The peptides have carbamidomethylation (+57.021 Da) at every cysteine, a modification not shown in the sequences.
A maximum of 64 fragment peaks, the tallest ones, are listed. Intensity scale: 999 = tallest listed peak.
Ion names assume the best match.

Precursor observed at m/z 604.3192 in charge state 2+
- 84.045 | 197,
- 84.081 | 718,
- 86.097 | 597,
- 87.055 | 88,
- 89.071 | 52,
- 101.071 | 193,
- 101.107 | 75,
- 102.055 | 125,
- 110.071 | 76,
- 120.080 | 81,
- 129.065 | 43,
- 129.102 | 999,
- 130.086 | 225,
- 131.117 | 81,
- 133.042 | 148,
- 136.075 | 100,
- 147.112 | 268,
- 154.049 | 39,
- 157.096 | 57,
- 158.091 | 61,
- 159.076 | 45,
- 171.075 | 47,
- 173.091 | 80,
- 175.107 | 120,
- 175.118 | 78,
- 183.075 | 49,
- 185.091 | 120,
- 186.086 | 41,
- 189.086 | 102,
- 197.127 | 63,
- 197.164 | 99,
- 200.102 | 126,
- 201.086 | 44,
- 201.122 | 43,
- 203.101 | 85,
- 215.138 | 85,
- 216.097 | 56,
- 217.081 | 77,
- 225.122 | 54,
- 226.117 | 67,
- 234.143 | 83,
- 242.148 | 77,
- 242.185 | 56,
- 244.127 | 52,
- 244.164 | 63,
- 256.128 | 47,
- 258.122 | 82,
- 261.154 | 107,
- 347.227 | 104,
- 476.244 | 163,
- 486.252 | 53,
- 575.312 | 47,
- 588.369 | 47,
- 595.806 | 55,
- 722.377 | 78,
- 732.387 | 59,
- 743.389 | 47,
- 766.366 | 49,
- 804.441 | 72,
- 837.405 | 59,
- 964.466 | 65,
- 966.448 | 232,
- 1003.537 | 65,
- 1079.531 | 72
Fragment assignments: 147.112 y1 +K; 261.154 y2 +N; 476.244 y4 +SQ; 575.312 y5 +V; 722.377 y6 +F; 837.405 y7 +D; 966.448 y8 +E; 1079.531 y9 +I; 242.185 b2 +KI; 486.252 b4 +ED; 732.387 b6 +FV; 129.102 y1-H2O; 130.086 y1-NH3; 244.127 y2-NH3; 101.107 a1; 595.806 precursor-NH3 2+; 84.045 immonium E-H2O; 84.081 immonium K-NH3; 86.097 immonium L/I; 87.055 immonium N; 101.071 immonium Q; 102.055 immonium E; 120.080 immonium F
Top hit: KIEDFVSQNK 99%
Chemical formula: C53H86N14O18; Monoisotopic mass: 1206.6245 Da; Cleavages seen: 8 of 9; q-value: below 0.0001; Organism: Sparus aurata; Order taken from the database: S7-Q8

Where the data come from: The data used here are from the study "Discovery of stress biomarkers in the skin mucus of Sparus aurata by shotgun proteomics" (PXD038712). The sample is from Sparus aurata. Sample conditions: material: skin mucus; treatment: hypoxia. The protease used was trypsin. Spectra were acquired on Q Exactive.